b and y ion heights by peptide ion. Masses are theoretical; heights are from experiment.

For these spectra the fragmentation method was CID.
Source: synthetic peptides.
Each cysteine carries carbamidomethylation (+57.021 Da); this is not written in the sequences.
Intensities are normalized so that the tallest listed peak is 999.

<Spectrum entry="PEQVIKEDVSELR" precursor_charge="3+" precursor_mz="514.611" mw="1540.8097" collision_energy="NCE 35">
<x>175.119 227.103 252.642 288.203 302.177 348.208 355.161 412.729 417.246 424.211 454.230 470.243 488.259 504.278 544.801 563.293 567.314 594.335 603.346 627.814 658.364 684.356 695.409 718.373 722.886 824.451 847.416 939.478 975.511 1088.595</x>
<int>171 560 49 634 49 97 439 244 171 97 731 804 487 999 268 73 463 414 439 146 975 73 97 414 755 49 341 24 97 49</int>
<label>"y1" "b2" "y4^2+" "y2" "y5^2+" "b6^2+" "b3" "b7^2+" "y3" "y7^2+" "b4" "b8^2+" "y8^2+" "y4" "y9^2+" "b10^2+" "b5" "y10^2+" "y5" "b11^2+" "y11^2+" "b12^2+" "b6" "y6" "y12^2+" "b7" "y7" "b8" "y8" "y9"</label>
</Spectrum>

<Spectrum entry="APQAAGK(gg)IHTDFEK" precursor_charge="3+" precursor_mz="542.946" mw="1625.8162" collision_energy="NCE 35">
<x>169.097 297.156 368.193 388.682 423.224 439.230 445.224 566.293 594.804 602.807 630.323 639.298 665.841 729.870 740.863 776.357 778.397 889.441</x>
<int>45 68 91 23 91 91 23 45 454 91 341 68 999 227 114 68 23 23</int>
<label>"b2" "b3" "b4" "y6^2+" "y3" "b5" "y7^2+" "y8^2+" "y9^2+" "b11^2+" "y10^2+" "y5" "y11^2+" "y12^2+" "b13^2+" "y6" "y13^2+" "y7"</label>
</Spectrum>

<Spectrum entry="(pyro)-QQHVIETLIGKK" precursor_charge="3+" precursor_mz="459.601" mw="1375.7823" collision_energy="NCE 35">
<x>147.113 223.160 240.098 275.208 279.702 330.226 332.229 359.680 377.157 394.747 410.203 445.313 451.289 476.225 500.824 523.287 558.397 569.353 589.309 615.846 659.445 718.352 788.488 819.400 901.572 932.484 1045.568 1102.589</x>
<int>40 110 30 10 90 180 440 40 90 40 160 999 120 150 120 10 230 240 230 30 160 240 30 230 10 80 20 10</int>
<label>"y1" "y4^2+" "b2" "y2" "y5^2+" "y6^2+" "y3" "b6^2+" "b3" "y7^2+" "b7^2+" "y4" "y8^2+" "b4" "y9^2+" "b9^2+" "y5" "y10^2+" "b5" "b11^2+" "y6" "b6" "y7" "b7" "y8" "b8" "b9" "b10"</label>
</Spectrum>

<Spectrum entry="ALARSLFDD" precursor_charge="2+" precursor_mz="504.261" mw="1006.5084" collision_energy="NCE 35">
<x>185.128 249.072 250.153 256.166 376.682 380.229 396.140 412.267 437.743 468.743 596.256 612.383 752.357 759.451 823.394 874.478</x>
<int>180 450 30 20 10 70 470 190 839 90 100 879 90 999 619 230</int>
<label>"b2" "y2" "b5^2+" "b3" "y6^2+" "b7^2+" "y3" "b4" "b8^2+" "y8^2+" "y5" "b6" "y6" "b7" "y7" "b8"</label>
</Spectrum>

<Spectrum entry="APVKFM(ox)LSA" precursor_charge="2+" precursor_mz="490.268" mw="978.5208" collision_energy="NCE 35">
<x>169.097 177.087 268.166 272.168 290.171 345.686 396.261 402.228 406.223 437.206 445.744 454.749 543.329 584.275 690.364 712.370 803.448 811.438 890.480 908.491</x>
<int>42 106 64 11 42 32 96 159 96 361 999 786 42 85 149 138 319 170 21 11</int>
<label>"b2" "y2" "b3" "b5^2+" "y3" "b6^2+" "b4" "b7^2+" "y7^2+" "y4" "b8^2+" "y8^2+" "b5" "y5" "b6" "y6" "b7" "y7" "b8" "y8"</label>
</Spectrum>

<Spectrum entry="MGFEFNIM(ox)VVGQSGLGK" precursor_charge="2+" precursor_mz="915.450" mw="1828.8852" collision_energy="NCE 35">
<x>336.138 374.240 461.272 465.180 496.266 589.330 609.829 612.249 646.352 683.363 726.292 745.420 747.885 821.419 839.376 844.489 849.930 986.411 991.524 1085.479 1104.608 1184.548 1218.651 1241.569 1365.719 1369.628 1456.660 1494.762 1513.681 1626.766 1683.787</x>
<int>57 86 228 114 57 57 29 114 999 57 57 514 29 171 228 314 86 86 542 228 228 457 285 143 228 86 86 29 29 114 86</int>
<label>"b3" "y4" "y5" "b4" "y10^2+" "y6" "y12^2+" "b5" "y7" "y13^2+" "b6" "y8" "y14^2+" "y15^2+" "b7" "y9" "y16^2+" "b8" "y10" "b9" "y11" "b10" "y12" "b11" "y13" "b12" "b13" "y14" "b14" "b15" "b16"</label>
</Spectrum>

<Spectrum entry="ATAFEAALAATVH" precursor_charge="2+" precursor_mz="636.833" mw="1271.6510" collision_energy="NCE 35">
<x>255.145 356.193 391.198 427.230 498.267 515.272 520.240 550.790 591.277 601.314 611.351 662.314 682.388 753.425 775.398 846.436 882.468 917.473 1018.520 1029.536 1100.573 1117.589</x>
<int>50 549 70 999 809 30 140 50 190 20 420 220 360 370 589 899 250 609 50 130 120 20</int>
<label>"y2" "y3" "b4" "y4" "y5" "y10^2+" "b5" "y11^2+" "b6" "y12^2+" "y6" "b7" "y7" "y8" "b8" "b9" "y9" "b10" "b11" "y10" "y11" "b12"</label>
</Spectrum>

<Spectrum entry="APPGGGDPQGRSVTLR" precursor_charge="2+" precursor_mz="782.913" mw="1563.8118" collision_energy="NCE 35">
<x>389.251 507.296 552.241 575.351 650.342 695.857 698.868 747.395 990.475 1013.585 1299.676 1390.707</x>
<int>10 999 180 40 20 10 180 60 10 410 30 30</int>
<label>"y3" "y9^2+" "b7" "y5" "y13^2+" "b15^2+" "y14^2+" "y15^2+" "b11" "y9" "y13" "b15"</label>
</Spectrum>

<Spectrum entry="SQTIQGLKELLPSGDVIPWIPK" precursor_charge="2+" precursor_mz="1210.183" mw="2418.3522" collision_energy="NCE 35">
<x>357.250 543.329 558.288 615.310 640.382 654.880 728.394 753.466 782.443 784.420 833.954 852.534 856.489 890.496 939.023 967.561 985.531 995.572 1024.583 1032.062 1052.114 1088.604 1098.615 1102.638 1111.615 1137.131 1166.667 1211.699 1308.752 1321.751 1395.784 1434.836 1452.806 1563.878 1567.833 1666.901 1691.973 1779.985 1805.057 1862.079 1877.038 1990.137</x>
<int>30 20 20 10 559 70 60 80 140 20 20 240 20 20 30 70 130 20 40 60 20 100 300 60 30 30 80 80 40 310 20 190 10 210 170 100 170 999 20 90 20 30</int>
<label>"y3" "y4" "b5" "b6" "y5" "b12^2+" "b7" "y6" "y14^2+" "b15^2+" "b16^2+" "y7" "b8" "b17^2+" "b18^2+" "y8" "b9" "y18^2+" "y9" "b19^2+" "y19^2+" "b20^2+" "b10" "y20^2+" "y10" "b21^2+" "y21^2+" "b11" "b12" "y12" "b13" "y13" "b14" "y14" "b15" "b16" "y15" "b17" "y16" "y17" "b18" "y18"</label>
</Spectrum>